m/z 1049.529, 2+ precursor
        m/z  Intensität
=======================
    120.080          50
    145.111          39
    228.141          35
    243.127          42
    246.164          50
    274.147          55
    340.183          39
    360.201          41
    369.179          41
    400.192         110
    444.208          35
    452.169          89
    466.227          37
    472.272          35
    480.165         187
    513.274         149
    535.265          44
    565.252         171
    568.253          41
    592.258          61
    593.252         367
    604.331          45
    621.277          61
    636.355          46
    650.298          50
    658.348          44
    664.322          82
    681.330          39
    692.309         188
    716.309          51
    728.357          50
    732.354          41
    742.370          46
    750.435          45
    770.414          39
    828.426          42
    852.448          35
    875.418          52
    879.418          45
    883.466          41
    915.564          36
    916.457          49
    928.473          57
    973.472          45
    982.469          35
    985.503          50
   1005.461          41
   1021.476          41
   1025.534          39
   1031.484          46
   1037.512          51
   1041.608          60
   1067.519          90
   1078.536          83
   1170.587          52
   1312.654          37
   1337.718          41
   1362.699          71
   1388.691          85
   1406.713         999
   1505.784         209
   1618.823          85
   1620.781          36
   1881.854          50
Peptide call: (itraq4)-EGC(mmts)LVPLESTEILWYR (90%)
Modified residues: an iTRAQ 4-plex tag on the N-terminus and methylthio (MMTS) blocking on C3
Chemical formula: C92[13C]3H148N21[15N]O27S2
Cleavages seen: 6 of 15
Measured neutral mass: 2097.043 Da
Order not shown by the fragments: G2-C3, P6-E8, S9-E11, I12-R16
Marked peaks: b(1) at 274.147, int(PLE) at 340.183, a(3) at 452.169, b(3) at 480.165, a(4) at 565.252, b(4) at 593.252, a(5) at 664.322, b(5) at 692.309, y(5) at 750.435, y(14)-H2O++ at 875.418, b(8) at 1031.484, y(8) at 1067.519, y(11)-H2O at 1388.691, y(11) at 1406.713, y(12) at 1505.784

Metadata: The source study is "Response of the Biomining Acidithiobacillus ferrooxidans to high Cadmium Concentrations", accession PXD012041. Organism(s): Acidithiobacillus ferrooxidans ATCC 53993. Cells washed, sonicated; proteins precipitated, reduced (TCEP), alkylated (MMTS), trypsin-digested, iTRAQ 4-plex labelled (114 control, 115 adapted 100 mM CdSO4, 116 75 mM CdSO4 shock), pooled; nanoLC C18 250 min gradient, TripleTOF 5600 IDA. Sample details: strain: ATCC 53993; material: cells; itraq mix: control (114), adapted to 100 mM CdSO4 (115), 60 min shock in 75 mM CdSO4 (116). The protein sample was treated with trypsin for digestion. Data acquired on TripleTOF 5600.